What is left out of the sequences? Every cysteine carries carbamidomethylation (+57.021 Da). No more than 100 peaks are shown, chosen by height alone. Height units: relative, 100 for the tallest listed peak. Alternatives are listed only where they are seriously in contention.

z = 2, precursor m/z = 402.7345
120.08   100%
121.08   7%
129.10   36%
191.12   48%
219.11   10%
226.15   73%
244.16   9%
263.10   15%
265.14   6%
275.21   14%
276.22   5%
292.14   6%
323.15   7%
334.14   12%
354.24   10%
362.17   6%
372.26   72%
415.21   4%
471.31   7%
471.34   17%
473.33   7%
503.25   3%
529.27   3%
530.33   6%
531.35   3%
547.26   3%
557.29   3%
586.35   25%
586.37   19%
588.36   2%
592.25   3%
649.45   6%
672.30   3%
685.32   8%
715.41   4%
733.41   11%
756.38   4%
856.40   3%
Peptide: AFDVPKK
Match confidence: probable, 95%
Bond coverage: 5 of 6; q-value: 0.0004; Residues the ladder does not order: none
Fragment annotation: 120.08: imm(F), 226.15: internal-PK, 372.26: y3, 191.12: a2, 586.35: y5, 471.34: y4, 263.10: internal-FD, 275.21: y2, 334.14: b3, 733.41: y6, 219.11: b2, 121.08: imm(F) 13C, 362.17: internal-FDV, 715.41: y6-H2O

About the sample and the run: The specimen is from Arabidopsis thaliana. Proteins were cut into peptides with trypsin.